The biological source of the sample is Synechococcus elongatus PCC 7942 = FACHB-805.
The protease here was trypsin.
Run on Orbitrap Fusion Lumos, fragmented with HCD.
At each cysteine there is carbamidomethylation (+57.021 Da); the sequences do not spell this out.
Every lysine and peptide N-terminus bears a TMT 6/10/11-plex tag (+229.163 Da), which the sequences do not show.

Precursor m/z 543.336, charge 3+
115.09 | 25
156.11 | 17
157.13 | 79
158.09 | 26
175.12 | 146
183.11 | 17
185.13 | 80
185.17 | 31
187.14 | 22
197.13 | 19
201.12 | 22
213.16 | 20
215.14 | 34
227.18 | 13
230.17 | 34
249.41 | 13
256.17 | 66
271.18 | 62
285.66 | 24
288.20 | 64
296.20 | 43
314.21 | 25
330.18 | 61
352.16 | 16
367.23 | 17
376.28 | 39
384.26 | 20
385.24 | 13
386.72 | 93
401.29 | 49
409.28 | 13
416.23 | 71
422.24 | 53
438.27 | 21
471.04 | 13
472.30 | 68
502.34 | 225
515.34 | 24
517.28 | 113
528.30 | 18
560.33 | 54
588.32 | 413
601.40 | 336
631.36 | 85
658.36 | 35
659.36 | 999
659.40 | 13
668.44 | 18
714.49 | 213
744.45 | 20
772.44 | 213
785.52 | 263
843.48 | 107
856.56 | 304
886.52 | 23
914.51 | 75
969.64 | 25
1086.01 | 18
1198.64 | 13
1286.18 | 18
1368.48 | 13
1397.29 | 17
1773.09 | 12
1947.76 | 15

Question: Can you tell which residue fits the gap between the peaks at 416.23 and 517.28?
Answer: Peak-to-peak difference 101.05; matches threonine (T), residue mass 101.05.

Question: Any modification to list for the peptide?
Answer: Nope.

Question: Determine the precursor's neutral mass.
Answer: The calculation (m/z − 1.00728) × 3 returns 1626.986 Da.

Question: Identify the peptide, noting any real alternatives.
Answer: ADTAAIAALVTLLR [almost certain, 99%]

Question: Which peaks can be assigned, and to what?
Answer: 157.13 [internal-AI-CO], 158.09 [y1-NH3], 175.12 [y1], 183.11 [internal-VT-H2O], 185.13 [internal-AI], 185.17 [internal-LV-CO], 187.14 [internal-TL-CO], 197.13 [internal-TL-H2O], 201.12 [internal-VT], 213.16 [internal-LV], 215.14 [internal-TL], 227.18 [internal-LL], 230.17 [whole tag], 256.17 [internal-AAI], 271.18 [y2-NH3], 288.20 [y2], 296.20 [internal-LVT-H2O], 314.21 [internal-LVT], 384.26 [y3-NH3], 385.24 [internal-ALVT], 401.29 [y3], 416.23 [b2], 502.34 [y4], 517.28 [b3], 560.33 [a4], 588.32 [b4], 601.40 [y5], 631.36 [a5], 659.36 [b5], 714.49 [y6], 744.45 [a6], 772.44 [b6], 785.52 [y7], 843.48 [b7], 856.56 [y8], 886.52 [a8], 914.51 [b8], 969.64 [y9]

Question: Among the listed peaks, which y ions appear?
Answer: y1, y2, y3, y4, y5, y6, y7, y8 and y9.

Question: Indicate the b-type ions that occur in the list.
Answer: b2, b3, b4, b5, b6, b7 and b8.

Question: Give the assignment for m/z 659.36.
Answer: m/z 659.36 is due to b5, that is, the first 5 residues (ADTAA), charge 1+.

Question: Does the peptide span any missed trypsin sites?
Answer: No missed sites.